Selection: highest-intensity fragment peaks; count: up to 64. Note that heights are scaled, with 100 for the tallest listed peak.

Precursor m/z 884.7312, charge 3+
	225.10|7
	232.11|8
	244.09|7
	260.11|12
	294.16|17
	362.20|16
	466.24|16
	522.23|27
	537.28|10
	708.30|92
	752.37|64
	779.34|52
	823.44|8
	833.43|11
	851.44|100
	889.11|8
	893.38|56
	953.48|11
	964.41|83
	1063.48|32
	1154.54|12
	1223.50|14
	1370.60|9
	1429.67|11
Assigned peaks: y3+ +SQK 362.20; y4+ +C[Carbamidomethyl] 522.23; y6+ +GE 708.30; y7+ +A 779.34; y8+ +N 893.38; y9+ +A 964.41; y10+ +V 1063.48; y11+ +C[Carbamidomethyl] 1223.50; y12+ +F 1370.60; b2+ +HS 225.10; b5+ +LGA 466.24; b6+ +A 537.28; b9+ +SGA 752.37; b10+ +V 851.44; b13+ +TSD 1154.54; b15+ +QF 1429.67; b10-H2O+ 833.43; a10+ 823.44; internal C[Carbamidomethyl]V-CO 232.11; internal DQ 244.09; internal C[Carbamidomethyl]V 260.11
Possible peptides:
1) HSLGAASGAVTSDQFC[Carbamidomethyl]VANAGEC[Carbamidomethyl]SQK (very high, 99%)
Mods: carbamidomethylation on C16 and carbamidomethylation on C23
Formula: C107H170N34O41S2
Calculated mass: 2651.1704 Da
Matched intensity: 95%
Bonds covered: 15 of 25
Source protein: Secreted protein (NEMVEDRAFT_v1g244126, A7SBG0)
Position in protein: 186-211
Measured neutral mass: 2651.172 Da
Order not shown by the fragments: H1-S2, L3-A5, S7-A9, T11-D13, G21-E22, S24-K26

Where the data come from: The sample was prepared from Nematostella vectensis. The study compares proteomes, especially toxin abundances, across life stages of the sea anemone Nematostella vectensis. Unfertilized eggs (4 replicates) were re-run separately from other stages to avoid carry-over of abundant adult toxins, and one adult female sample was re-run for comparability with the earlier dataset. The digest was prepared with trypsin. Spectra from Q Exactive. Fragment m/z values are singly charged equivalents where a charge could be assigned, and as recorded otherwise.